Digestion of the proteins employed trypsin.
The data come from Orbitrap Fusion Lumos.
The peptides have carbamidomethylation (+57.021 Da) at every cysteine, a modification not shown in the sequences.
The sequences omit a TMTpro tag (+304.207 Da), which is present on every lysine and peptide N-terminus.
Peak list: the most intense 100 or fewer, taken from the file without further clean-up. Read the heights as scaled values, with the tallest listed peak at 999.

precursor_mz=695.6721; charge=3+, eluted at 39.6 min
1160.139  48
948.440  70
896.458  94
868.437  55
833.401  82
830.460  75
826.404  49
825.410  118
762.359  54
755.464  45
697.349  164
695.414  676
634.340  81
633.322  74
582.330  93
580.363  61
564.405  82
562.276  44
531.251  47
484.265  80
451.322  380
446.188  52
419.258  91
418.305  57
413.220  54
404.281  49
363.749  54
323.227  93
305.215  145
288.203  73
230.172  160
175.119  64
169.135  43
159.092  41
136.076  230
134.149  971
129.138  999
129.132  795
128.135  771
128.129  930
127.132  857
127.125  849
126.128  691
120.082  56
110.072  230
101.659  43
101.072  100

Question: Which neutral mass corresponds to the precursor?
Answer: M = (m/z − 1.00728) × 3 = 2083.994 Da.

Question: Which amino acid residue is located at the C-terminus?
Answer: Arginine, written R.

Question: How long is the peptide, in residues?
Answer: Peptide length = 15 residues.

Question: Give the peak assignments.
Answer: Imm-Q (101.072); tag reporter (126.128); tag reporter (127.125); tag reporter (127.132); tag reporter (128.129); tag reporter (128.135); tag reporter (129.132); tag reporter (129.138); tag reporter (134.149); Imm-Y (136.076); y1 (175.119); whole tag (305.215); b1 (419.258); y3-17 (446.188); y4 (562.276); b2 (582.330); y5 (633.322); b3 (697.349); y6 (762.359); b4 (825.410); y7 (833.401); b5 (896.458); y8 (948.440)

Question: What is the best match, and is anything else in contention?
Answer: NYDQALQDAEAVCQR
Est. probability: 99%

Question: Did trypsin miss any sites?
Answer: No.

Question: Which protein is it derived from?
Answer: LON peptidase N-terminal domain and ring finger 2 (Lonrf2, F6ZE64), residues 239 to 253.

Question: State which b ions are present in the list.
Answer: b1, b2, b3, b4 and b5.